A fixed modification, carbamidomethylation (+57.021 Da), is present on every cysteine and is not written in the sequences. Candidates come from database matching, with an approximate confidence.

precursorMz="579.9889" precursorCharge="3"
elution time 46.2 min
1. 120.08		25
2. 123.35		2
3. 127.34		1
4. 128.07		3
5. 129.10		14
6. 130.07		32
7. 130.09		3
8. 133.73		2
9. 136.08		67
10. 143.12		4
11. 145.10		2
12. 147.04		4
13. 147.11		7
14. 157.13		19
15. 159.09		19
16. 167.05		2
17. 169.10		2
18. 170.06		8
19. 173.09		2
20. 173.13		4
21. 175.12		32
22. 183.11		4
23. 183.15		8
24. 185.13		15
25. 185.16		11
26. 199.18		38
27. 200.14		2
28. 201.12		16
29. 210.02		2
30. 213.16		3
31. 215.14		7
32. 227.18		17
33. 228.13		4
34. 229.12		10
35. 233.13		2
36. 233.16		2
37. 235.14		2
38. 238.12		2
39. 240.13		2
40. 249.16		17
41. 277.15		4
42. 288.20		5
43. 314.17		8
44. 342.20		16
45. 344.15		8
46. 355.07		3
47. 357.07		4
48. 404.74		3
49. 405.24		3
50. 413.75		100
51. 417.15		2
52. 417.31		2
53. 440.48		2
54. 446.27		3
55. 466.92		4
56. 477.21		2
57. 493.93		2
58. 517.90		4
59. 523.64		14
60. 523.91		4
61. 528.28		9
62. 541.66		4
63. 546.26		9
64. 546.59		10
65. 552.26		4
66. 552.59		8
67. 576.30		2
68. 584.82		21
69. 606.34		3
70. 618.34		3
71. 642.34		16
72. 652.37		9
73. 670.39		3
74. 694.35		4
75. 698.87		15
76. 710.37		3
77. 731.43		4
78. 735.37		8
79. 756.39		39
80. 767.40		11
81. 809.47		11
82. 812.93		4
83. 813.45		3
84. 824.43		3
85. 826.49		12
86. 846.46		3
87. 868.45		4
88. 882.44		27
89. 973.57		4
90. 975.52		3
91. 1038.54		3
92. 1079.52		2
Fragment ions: 175.12 = y1 | 199.18 = a2 | 227.18 = b2 | 342.20 = b3 | 344.15 = int(DID) | 404.74 = y7-H2O++ | 405.24 = y7-NH3++ | 413.75 = y7++ | 528.28 = y9++ | 584.82 = y10++ | 642.34 = y11++ | 652.37 = int(PLAVRD) | 698.87 = y12++ | 756.39 = y13++ | 809.47 = y7-NH3 | 812.93 = y14++ | 826.49 = y7 | 1038.54 = y9-NH3
Sequence: LLDIDLNDPLAVRDR
Estimated confidence: 0.99
Also possible: nothing close
Mods: none
Chemical formula: C75H128N22O25
Precursor mass error: +1.6 ppm
Share of listed intensity explained: 41%
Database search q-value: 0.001
Measured neutral mass: 1736.945 Da

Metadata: The protease used was trypsin. Peptide fragmentation: HCD.